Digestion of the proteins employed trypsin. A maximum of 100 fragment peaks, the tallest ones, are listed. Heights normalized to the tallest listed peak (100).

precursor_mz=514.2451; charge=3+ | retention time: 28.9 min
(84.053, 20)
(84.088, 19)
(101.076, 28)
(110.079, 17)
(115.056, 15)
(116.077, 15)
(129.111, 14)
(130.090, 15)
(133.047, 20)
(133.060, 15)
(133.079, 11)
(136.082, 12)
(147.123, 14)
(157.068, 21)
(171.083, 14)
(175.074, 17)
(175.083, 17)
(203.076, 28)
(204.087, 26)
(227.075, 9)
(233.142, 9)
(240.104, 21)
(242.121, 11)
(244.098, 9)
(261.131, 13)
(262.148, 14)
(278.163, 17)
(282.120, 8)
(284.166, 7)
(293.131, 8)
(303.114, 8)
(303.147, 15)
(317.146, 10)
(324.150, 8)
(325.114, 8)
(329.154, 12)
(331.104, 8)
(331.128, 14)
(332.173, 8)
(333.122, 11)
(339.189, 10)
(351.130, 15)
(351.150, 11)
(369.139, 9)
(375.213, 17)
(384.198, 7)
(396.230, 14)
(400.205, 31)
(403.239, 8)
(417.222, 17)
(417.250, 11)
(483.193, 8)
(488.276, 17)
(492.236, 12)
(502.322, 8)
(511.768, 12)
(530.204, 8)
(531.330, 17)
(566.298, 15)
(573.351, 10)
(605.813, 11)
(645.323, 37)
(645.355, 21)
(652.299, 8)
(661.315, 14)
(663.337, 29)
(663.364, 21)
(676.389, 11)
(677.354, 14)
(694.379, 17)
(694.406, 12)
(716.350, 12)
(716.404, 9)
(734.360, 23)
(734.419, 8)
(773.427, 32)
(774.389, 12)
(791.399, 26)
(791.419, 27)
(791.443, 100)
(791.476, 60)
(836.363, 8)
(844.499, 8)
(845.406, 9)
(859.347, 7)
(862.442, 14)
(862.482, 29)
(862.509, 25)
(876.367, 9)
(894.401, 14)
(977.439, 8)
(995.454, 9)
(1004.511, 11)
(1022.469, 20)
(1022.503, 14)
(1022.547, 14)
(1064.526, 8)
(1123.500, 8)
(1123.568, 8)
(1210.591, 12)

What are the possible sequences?
* SDQSTC(+57.02)APYRIDK, 99%

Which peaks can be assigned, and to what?
175.074 → a2
317.146 → internal QST
331.128 → b3
333.122 → internal TC(+57.02)A
339.189 → y5-NH3^2+
396.230 → y6^2+
531.330 → y4
661.315 → y11-NH3^2+
676.389 → y5-H2O
677.354 → y5-NH3
694.379 → y5
773.427 → y6-H2O
791.443 → y6
862.482 → y7
1004.511 → y8-H2O
1022.503 → y8
1123.568 → y9
1210.591 → y10

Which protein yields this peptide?
Hydrogenase 2 large subunit (BB432_02915, A0AAX0RII0, Helicobacter pylori), residues 458 to 470 (not unique: other genes encoding it, 3).